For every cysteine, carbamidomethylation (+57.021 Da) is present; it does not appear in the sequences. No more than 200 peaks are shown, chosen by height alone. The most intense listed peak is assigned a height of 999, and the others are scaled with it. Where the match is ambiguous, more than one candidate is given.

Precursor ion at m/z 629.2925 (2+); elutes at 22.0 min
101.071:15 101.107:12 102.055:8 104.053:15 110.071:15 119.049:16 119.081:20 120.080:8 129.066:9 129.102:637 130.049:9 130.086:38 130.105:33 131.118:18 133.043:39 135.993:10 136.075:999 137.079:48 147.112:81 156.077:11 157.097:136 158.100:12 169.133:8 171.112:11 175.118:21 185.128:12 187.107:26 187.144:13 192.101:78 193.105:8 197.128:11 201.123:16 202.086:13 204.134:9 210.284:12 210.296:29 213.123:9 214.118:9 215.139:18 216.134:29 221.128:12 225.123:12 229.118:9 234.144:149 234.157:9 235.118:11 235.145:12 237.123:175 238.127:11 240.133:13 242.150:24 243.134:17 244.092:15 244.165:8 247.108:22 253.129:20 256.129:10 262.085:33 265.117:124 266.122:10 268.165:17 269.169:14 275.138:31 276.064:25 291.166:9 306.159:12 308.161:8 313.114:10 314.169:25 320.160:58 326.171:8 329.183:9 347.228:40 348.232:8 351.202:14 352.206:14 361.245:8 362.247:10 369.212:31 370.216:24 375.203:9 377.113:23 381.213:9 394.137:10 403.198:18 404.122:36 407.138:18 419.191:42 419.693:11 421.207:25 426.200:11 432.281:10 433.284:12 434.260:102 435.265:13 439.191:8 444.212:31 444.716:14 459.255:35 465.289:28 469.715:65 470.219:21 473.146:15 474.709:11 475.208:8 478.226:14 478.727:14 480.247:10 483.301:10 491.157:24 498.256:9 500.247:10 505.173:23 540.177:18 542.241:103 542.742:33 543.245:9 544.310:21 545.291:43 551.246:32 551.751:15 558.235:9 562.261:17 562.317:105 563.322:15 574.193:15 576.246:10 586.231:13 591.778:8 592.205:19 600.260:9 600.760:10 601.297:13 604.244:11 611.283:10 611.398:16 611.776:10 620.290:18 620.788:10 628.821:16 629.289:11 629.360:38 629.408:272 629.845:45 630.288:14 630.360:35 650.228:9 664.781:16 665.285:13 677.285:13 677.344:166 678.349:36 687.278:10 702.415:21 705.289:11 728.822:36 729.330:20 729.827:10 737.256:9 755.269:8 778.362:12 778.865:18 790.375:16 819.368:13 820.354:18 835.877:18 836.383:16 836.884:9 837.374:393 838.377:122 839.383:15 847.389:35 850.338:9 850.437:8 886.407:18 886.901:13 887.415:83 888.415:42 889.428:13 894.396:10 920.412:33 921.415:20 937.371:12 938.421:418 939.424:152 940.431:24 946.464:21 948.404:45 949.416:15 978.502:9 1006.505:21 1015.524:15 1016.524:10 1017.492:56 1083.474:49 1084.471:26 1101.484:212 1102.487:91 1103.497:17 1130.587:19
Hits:
* GVYTCDQSLSK [confident]
Elemental formula: C52H84N14O20S; Error: -0.2 ppm; Matched intensity: 69%; Bond coverage: 9 of 10; Source protein: Uncharacterized protein LOC116303469 (LOC116303469, A0A6P8IRK1); Position in protein: 219-229
Fragment annotation:
101.071	imm Q
101.107	imm K
129.102	a2
130.086	y1-NH3
130.105	a2 M+1
133.043	imm C(cam)
136.075	imm Y
137.079	imm Y M+1
147.112	y1
157.097	b2
158.100	b2 M+1
201.123	internal SL
216.134	y2-H2O
234.144	y2
237.123	internal YT-CO
238.127	internal YT-CO M+1
244.092	internal DQ
247.108	internal YT-H2O
262.085	internal TC
265.117	internal YT
266.122	internal YT M+1
276.064	internal CD
320.160	b3
329.183	internal QSL
347.228	y3
348.232	y3 M+1
377.113	internal TCD
403.198	b4-H2O
404.122	internal CDQ
419.191	y7++
419.693	y7++ M+1
421.207	b4
434.260	y4
435.265	y4 M+1
469.715	y8++
470.219	y8++ M+1
491.157	internal CDQS
505.173	internal TCDQ
540.177	internal YTCD
542.241	y9-H2O++
542.742	y9-H2O++ M+1
543.245	y9-H2O++ M+2
544.310	y5-H2O
545.291	y5-NH3
551.246	y9++
551.751	y9++ M+1
562.317	y5
563.322	y5 M+1
591.778	y10-H2O++
620.290	precursor-H2O++
620.788	precursor-H2O++ M+1
629.289	precursor++
677.344	y6
678.349	y6 M+1
819.368	y7-H2O
820.354	y7-NH3
837.374	y7
838.377	y7 M+1
839.383	y7 M+2
920.412	y8-H2O
921.415	y8-H2O M+1
938.421	y8
939.424	y8 M+1
940.431	y8 M+2
1083.474	y9-H2O
1084.471	y9-H2O M+1
1101.484	y9
1102.487	y9 M+1
1103.497	y9 M+2

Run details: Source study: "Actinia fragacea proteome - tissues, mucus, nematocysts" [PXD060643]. In terms of species, the sample is from Actinia fragacea. Conditions of this sample: material: nematocysts; extract: SDT buffer protein extract, trypsin digest. Protease: trypsin. Which instrument? Q Exactive HF.